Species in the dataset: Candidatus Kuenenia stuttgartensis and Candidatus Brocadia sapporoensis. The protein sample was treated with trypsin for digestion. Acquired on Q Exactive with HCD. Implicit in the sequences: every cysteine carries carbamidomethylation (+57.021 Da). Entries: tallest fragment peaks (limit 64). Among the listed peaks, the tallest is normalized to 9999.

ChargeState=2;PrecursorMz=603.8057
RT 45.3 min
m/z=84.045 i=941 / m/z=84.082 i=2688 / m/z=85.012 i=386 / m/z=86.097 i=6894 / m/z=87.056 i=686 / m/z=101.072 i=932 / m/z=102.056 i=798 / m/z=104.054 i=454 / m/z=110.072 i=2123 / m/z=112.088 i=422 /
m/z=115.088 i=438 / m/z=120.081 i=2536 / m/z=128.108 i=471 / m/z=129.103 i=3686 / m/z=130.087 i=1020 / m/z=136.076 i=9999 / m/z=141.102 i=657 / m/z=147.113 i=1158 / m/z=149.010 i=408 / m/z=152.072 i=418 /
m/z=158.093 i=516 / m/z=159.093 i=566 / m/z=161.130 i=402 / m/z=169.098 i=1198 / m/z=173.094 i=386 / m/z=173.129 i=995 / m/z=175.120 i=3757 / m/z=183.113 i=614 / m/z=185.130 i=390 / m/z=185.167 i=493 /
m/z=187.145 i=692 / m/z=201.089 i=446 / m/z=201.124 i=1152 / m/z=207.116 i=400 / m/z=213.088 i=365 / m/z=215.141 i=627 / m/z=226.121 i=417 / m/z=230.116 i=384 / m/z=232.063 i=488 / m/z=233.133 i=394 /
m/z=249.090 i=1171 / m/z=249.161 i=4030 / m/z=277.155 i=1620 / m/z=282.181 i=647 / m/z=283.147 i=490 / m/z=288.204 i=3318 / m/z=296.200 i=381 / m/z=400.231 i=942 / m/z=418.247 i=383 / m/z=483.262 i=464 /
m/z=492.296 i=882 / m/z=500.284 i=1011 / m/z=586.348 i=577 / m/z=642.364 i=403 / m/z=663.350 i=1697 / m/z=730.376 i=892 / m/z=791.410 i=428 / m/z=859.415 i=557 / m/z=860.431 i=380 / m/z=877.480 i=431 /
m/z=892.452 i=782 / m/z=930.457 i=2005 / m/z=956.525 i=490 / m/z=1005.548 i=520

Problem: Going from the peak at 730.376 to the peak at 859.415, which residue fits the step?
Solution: The gap amounts to 129.039; the matching residue is glutamate (E) at residue mass 129.043.

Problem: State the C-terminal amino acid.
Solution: Residue: arginine (R).

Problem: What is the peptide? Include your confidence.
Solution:
- YLAETEPDLR (prob. 99%)

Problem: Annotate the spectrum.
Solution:
84.045 imm(E-H2O)
86.097 imm(L/I)
102.056 imm(E)
112.088 imm(R-NH3)
136.076 imm(Y)
158.093 y1-NH3
173.094 AE-CO internal
175.120 y1
185.130 LA internal
201.089 AE internal
213.088 PD internal
249.161 a2
277.155 b2
288.204 y2
483.262 y4-NH3
500.284 y4
730.376 y6
859.415 y7
930.457 y8

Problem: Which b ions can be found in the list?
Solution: b2.

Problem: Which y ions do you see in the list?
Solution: y1, y2, y4, y6, y7 and y8.